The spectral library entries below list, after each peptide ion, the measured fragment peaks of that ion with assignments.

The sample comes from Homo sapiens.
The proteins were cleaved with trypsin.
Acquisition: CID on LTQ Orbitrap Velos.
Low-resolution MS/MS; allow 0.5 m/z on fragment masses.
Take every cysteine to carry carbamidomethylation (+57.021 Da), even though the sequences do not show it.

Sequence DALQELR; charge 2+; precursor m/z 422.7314
159.10 117 a2
175.09 74 y1
186.15 86
187.05 240 b2
199.12 49
214.08 89
215.12 54
227.15 58
229.15 58
232.14 63
255.15 113
272.28 86 a3
282.18 67 b3-H2O
288.29 189 y2
300.23 389 b3
321.41 63
329.85 711 y5²⁺
333.25 72
345.32 56
359.39 53
363.13 47
364.46 52
365.42 75
373.54 58
377.49 48
383.84 155
394.33 53
395.31 55
399.48 82
400.49 76
404.39 113
405.28 285
406.40 59
410.50 99
411.50 162
413.02 275
414.02 941 p-H2O²⁺
414.83 89
415.93 129
417.28 422 y3
458.40 57
480.39 57
482.31 68
488.41 93
518.49 95
527.36 309
528.32 54
545.30 999 y4
546.39 229 y4 13C
557.32 91 b5
571.36 90
581.45 50
595.20 68
601.39 78
616.44 204
617.46 99
627.35 95
630.38 56
631.39 213
632.48 51
658.42 434 y5
659.38 120 y5 13C
670.37 96 b6
674.30 172
Probability correct: 0.99

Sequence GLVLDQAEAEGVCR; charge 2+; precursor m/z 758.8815
335.24 355 y2
491.28 999 y4
492.33 289 y4 13C
498.35 136 b5
620.31 547 y5
621.40 259 y5 13C
624.47 344 y11²⁺
626.39 229 b6
628.39 229
629.41 195
630.51 160
643.57 254
644.66 286
657.56 345
658.49 182
673.65 226
674.63 135
680.55 149
685.50 221
686.57 133
691.34 704 y6
692.32 233 y6 13C
694.41 133
695.13 134
697.50 354 b7
698.49 166 b7 13C
706.87 428
712.59 165
732.58 228
733.61 136
736.92 169
738.05 138
739.19 430
740.59 338
741.44 335
749.75 885 p-H2O²⁺
750.59 502
778.69 220
779.71 139
793.22 187
816.46 166
817.44 169
820.39 465 y7
821.60 427
822.60 635
823.57 233
826.43 271 b8
871.56 129
891.44 430 y8
892.47 150 y8 13C
897.46 341 b9
915.55 378
919.49 300
966.07 224
1019.43 149 y9
1020.43 185
1026.52 526 b10
1027.50 247 b10 13C
1032.46 132
1099.53 133
1134.49 386 y10
1135.57 201 y10 13C
1182.63 374 b12
1248.57 152
Probability correct: 0.99

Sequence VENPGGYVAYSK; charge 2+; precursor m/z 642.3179
229.16 88 b2
272.17 84
311.26 88
331.26 146
343.26 132 b3
397.39 85 y3
439.32 216
440.32 93
456.36 84
468.30 88 y4
471.49 77 y9²⁺
493.31 142
498.45 95
510.32 361
511.39 251
513.40 99
519.48 96
526.43 90
527.39 220
528.41 498 y10²⁺
535.41 82
541.51 88
542.39 82
559.67 95
560.46 130
567.28 89 y5
574.14 94
577.32 79
583.89 82
584.81 92
585.42 84
589.49 81
593.27 360 y11²⁺
593.98 158
597.48 97
605.71 81
606.49 169
607.30 148
609.46 84
610.44 82
611.59 124
614.41 89
615.49 100
619.57 117
621.59 126
623.42 539
624.45 778
625.34 232
626.20 81
629.07 149
630.14 182
630.97 106
632.59 914
633.57 999 p-H2O²⁺
634.38 91
635.62 89
705.07 349
714.63 102
854.72 99
941.45 561 y9
942.48 230 y9 13C
953.42 106
1055.49 314 y10
1056.53 146 y10 13C
Probability correct: 0.95

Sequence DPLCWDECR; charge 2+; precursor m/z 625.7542
308.24 72 b3-H2O
326.26 282 b3
335.26 168 y2
343.27 61
347.25 71
458.16 107
463.33 67 y6²⁺
464.23 197 y3
465.33 65 y3 13C
466.30 55
486.19 478 b4
487.18 117 b4 13C
494.14 238
495.29 79
510.11 56
511.32 383
512.38 84
519.85 470 y7²⁺
520.74 70
525.46 64
564.53 101
568.36 404 y8²⁺
569.32 103
572.32 65
574.00 56
579.26 491 y4
580.25 145 y4 13C
581.35 155
582.45 62
589.54 57
590.73 129
596.36 70
605.15 64
606.49 62
607.42 205
608.33 237
609.35 122
614.35 96
615.16 62
616.55 568 p-H2O²⁺
617.50 370
672.30 203 b5
730.58 61
740.48 109
741.38 62
747.43 56 y5-H2O
748.24 233
748.99 103
765.34 999 y5
766.34 365 y5 13C
767.29 122
783.41 80
787.28 129 b6
832.76 66
839.95 94
867.59 56
884.50 87
916.24 120 b7
925.33 784 y6
926.35 426 y6 13C
927.32 166
960.52 66
1038.44 99 y7
1039.42 84
Probability correct: 0.99